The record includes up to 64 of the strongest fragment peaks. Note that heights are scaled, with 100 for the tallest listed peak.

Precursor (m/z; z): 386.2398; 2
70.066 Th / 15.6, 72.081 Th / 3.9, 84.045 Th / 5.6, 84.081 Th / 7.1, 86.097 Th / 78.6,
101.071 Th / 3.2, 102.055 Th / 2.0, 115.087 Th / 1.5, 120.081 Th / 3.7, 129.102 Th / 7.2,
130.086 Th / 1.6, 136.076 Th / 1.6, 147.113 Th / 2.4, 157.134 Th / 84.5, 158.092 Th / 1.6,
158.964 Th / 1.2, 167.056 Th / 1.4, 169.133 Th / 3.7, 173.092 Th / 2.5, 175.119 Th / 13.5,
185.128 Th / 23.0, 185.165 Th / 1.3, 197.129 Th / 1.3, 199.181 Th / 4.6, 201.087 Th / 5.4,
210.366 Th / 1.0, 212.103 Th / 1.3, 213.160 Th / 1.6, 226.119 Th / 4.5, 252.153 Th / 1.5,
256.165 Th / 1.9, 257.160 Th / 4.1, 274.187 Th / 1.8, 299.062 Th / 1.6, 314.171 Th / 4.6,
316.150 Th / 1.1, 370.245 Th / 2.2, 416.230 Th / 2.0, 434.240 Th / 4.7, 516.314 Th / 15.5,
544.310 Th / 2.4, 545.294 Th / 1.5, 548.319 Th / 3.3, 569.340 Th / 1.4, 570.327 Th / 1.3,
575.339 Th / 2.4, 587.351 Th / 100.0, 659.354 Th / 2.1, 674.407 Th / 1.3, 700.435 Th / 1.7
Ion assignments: 175.119 y1 +R | 274.187 y2 +V | 516.314 y4 +EI | 587.351 y5 +A | 700.435 y6 +I | 185.128 b2 +AI | 256.165 b3 +A | 158.092 y1-NH3 | 257.160 y2-NH3 | 370.245 y3-NH3 | 569.340 y5-H2O | 570.327 y5-NH3 | 157.134 a2 | 173.092 int AE-CO | 185.165 int IV-CO | 201.087 int AE | 213.160 int IV | 314.171 int IAE | 72.081 imm(V) | 84.045 imm(E-H2O) | 86.097 imm(L/I) | 102.055 imm(E)
Suggested sequence: AIAEIVR
Conf.: very high, 99%
PTMs: none
Calculated monoisotopic mass: 770.4650 Da
Mass error: +0.0 ppm
Share of listed intensity explained: 81%
Bonds covered: 5 of 6
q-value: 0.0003
Source protein: Archaeal thermosome (ths4, A0A060HLU1)
Taxon: Nitrososphaera viennensis
Measured neutral mass: 770.465 Da
Stretches of unproven order: E4-I5

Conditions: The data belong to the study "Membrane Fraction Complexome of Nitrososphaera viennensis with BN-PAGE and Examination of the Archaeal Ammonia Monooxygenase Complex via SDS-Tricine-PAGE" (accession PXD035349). The biological source of the sample is Nitrososphaera viennensis EN76. Conditions of this sample: strain: EN76; material: membrane fraction; medium: freshwater medium with ammonium chloride and pyruvate; setting: continuous bioreactor culture; extract: n-dodecyl-beta-D-maltoside solubilised membrane proteins, gel bands. Protease: trypsin. What were the spectra measured on? Q Exactive HF. These are deconvoluted peaks, so an ion of higher charge, the precursor included, can appear at its 1+ m/z.